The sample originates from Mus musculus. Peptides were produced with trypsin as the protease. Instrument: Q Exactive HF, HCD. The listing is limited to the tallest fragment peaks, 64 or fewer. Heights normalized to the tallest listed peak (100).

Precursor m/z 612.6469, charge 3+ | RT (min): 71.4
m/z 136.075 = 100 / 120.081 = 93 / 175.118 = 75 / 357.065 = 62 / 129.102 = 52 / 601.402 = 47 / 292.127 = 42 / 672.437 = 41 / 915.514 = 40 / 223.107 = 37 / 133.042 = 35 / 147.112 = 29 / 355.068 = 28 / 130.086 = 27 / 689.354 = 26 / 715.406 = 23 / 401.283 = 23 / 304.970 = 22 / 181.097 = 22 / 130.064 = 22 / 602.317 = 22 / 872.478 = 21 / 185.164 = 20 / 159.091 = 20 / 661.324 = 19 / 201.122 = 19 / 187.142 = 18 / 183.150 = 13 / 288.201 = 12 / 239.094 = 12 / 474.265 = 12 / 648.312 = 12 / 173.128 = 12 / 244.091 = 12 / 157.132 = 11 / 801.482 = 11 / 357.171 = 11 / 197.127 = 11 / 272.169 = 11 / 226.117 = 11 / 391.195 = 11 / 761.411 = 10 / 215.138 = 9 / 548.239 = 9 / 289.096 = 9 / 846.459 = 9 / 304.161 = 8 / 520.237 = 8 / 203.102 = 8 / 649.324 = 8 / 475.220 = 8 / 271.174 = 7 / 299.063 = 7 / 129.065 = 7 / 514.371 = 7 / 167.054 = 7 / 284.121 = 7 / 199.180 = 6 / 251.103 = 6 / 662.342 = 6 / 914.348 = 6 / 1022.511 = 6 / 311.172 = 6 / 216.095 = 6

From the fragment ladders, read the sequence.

The uncharged mass of the precursor at m/z 612.6469 (3+) is 1834.919 Da.

From the C-terminus, the y series, with water plus one proton (19.018) as its origin:
y1 175.118: +156.100 = R
y2 288.201: +113.083 = L/I
y3 401.283: +113.082 = L/I
y4 514.371: +113.088 = L/I
y5 601.402: +87.031 = S
y6 672.437: +71.035 = A
y7 801.482: +129.045 = E
y8 915.514: +114.032 = N
The gap from the last y ion to the whole peptide (MH+) is 920.41, which corresponds to an unresolved gap

b ladder from the N-terminus, baseline proton = 1.007:
b2 292.127: +291.120 = a gap (could be Q + Y, in either order)
b3 391.195: +99.068 = V
b4 520.237: +129.042 = E

The complement of y 915.514 lies 401.18 from b 520.237: an unresolved gap

Reading, N- to C-terminus: [291.120]VE[401.18]NEASLLLR (unresolved stretches are given as masses). L = Leu or Ile.

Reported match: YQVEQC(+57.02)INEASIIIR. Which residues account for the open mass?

- YQ: calculated 291.122, observed 291.120
- QC(+57.02)I: calculated 401.173, observed 401.18
Calculated mass 1834.925 Da; observed 1834.919 Da.

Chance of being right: 0.99
Peak assignments: 175.118 y1 | 288.201 y2 | 401.283 y3 | 514.371 y4 | 601.402 y5 | 672.437 y6 | 801.482 y7 | 915.514 y8 | 292.127 b2 | 391.195 b3 | 520.237 b4 | 271.174 y2-NH3 | 133.042 imm C(cam) | 136.075 imm Y